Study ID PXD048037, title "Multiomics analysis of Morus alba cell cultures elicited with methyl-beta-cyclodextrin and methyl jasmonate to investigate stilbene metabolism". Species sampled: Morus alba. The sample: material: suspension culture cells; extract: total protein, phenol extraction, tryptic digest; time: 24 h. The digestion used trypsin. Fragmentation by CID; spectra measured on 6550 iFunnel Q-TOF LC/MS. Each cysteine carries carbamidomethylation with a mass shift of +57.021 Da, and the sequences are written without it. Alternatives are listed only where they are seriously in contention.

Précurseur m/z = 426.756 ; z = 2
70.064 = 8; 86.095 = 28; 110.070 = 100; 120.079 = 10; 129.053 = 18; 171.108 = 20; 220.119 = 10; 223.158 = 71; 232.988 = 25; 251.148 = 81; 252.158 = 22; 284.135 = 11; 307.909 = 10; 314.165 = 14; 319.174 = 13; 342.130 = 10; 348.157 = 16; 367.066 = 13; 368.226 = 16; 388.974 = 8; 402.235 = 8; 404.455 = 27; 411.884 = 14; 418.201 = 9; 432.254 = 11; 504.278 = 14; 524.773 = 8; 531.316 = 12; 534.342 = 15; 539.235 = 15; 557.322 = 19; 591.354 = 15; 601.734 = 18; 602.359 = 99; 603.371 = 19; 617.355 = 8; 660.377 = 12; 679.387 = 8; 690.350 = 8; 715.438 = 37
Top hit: HIAVLSGR
Probability correct: 0.99
Also possible: none
Modified residues: none; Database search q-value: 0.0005; Protein match: phosphopyruvate hydratase (L484_022084, W9SDX6); Observed mass: 851.497 Da
Interpreted peaks: Imm-H at 110.070 | y_6 at 602.359 | b_2 at 251.148 | a_2 at 223.158 | y_7 at 715.438 | Imm-L/I at 86.095 | b_6-H2O at 603.371 | b_5 at 534.342 | y_3 at 319.174 | b_7-H2O at 660.377 | y_5 at 531.316 | y_4 at 432.254